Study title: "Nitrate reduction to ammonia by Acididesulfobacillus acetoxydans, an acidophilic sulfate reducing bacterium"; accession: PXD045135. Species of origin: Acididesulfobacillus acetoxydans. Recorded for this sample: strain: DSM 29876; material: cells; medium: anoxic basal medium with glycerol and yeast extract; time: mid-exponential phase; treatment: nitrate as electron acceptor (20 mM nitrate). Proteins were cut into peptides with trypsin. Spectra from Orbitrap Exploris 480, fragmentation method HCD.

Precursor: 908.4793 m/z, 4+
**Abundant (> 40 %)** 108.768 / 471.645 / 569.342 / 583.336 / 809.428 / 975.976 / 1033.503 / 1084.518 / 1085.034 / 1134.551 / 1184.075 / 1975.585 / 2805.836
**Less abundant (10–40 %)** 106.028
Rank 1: KVITDHSTIGIVVTTDGSITDIPREAYLDSEER
Confidence: 0.60
Competing matches: none close
Peaks accounted for: 583.336: b11^2, 975.976: y17^2, 1033.503: y18^2, 1134.551: y20^2, 1184.075: y21^2